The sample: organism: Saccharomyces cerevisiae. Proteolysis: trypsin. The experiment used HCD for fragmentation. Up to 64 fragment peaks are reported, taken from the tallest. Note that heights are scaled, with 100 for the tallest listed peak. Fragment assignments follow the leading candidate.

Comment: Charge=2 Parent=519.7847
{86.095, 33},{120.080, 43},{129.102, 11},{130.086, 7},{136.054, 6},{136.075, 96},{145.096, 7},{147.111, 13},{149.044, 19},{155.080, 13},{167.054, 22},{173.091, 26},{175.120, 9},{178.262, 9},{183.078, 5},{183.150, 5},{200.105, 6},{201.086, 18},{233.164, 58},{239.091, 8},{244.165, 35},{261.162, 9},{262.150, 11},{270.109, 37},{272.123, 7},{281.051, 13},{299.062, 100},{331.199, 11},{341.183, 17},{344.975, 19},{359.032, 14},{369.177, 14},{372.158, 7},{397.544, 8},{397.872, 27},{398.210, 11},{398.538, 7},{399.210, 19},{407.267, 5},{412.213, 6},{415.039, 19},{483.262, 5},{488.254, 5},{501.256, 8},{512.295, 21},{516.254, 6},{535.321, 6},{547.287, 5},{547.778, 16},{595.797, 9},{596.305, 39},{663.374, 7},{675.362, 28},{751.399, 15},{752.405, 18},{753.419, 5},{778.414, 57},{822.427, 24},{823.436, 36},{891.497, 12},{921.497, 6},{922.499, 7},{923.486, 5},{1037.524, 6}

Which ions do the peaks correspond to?
86.095 (imm L/I); 120.080 (imm F); 129.102 (y1-H2O); 130.086 (y1-NH3); 147.111 (y1); 233.164 (a2); 261.162 (b2); 407.267 (y3); 535.321 (y4); 663.374 (y5); 778.414 (y6); 891.497 (y7)

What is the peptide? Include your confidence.
  FIDQQFLK | 99%

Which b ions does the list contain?
b2.

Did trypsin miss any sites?
The peptide contains none.